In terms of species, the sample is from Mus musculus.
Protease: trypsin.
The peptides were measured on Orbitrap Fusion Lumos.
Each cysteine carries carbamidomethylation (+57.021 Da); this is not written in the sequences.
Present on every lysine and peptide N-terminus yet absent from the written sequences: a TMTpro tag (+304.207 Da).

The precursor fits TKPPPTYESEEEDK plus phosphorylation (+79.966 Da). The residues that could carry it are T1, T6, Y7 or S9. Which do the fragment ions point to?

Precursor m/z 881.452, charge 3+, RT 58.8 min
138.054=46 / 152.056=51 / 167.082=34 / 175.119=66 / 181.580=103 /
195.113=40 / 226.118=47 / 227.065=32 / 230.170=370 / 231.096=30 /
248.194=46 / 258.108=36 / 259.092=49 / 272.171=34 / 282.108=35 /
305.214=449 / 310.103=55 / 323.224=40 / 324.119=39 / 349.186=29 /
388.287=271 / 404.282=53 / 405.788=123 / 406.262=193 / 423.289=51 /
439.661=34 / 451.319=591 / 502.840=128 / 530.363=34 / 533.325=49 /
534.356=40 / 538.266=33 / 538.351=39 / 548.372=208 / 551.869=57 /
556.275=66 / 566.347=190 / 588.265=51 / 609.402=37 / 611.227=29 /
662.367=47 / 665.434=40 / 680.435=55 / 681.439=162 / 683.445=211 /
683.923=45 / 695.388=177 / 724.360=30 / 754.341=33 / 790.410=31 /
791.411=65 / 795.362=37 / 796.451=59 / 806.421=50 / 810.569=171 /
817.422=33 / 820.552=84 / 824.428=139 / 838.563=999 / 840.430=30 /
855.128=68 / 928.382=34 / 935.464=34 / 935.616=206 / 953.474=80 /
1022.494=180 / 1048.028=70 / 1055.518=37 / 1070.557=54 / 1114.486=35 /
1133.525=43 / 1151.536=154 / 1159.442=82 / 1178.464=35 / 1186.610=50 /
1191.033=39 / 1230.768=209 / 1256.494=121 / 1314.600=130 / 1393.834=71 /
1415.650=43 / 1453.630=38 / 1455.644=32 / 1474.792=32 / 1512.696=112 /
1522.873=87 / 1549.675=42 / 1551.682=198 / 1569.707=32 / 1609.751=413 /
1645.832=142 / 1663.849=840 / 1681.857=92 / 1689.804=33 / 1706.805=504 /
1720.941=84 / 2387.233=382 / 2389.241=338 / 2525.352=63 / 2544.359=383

The site of modification is S9; the peptide is TKPPPTYES[Phospho]EEEDK. The modification must be on S9, not on Y7, to fit b7 at 1393.834 and b8 at 1522.873. Looking at b6 at 1230.768, b7 at 1393.834 and b8 at 1522.873, the match is with S9, not with T6. S9 fits b2 at 838.563, b3 at 935.616 and b6 at 1230.768; the alternative, T1, fails to.

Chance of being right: 99%
Ion assignments:
| m/z | ion |
|---|---|
| 195.11 | internal PP |
| 231.10 | internal EE-CO |
| 259.09 | internal EE |
| 305.21 | tag ion |
| 406.26 | b1 |
| 451.32 | y1 |
| 530.36 | internal KP |
| 556.28 | internal PPPTY |
| 566.35 | y2 |
| 588.27 | internal PPTYE |
| 695.39 | y3 |
| 796.45 | b9-H3PO4^2 |
| 806.42 | y4-H2O |
| 810.57 | a2 |
| 820.55 | b2-H2O |
| 824.43 | y4 |
| 838.56 | b2 |
| 935.46 | y5-H2O |
| 935.62 | b3 |
| 953.47 | y5 |
| 1022.49 | y6-H3PO4 |
| 1151.54 | y7-H3PO4 |
| 1230.77 | b6 |
| 1314.60 | y8-H3PO4 |
| 1393.83 | b7 |
| 1415.65 | y9-H3PO4 |
| 1512.70 | y10-H3PO4 |
| 1522.87 | b8 |
| 1609.75 | y11-H3PO4 |
| 1706.81 | y12-H3PO4 |
| 1720.94 | b10-H3PO4 |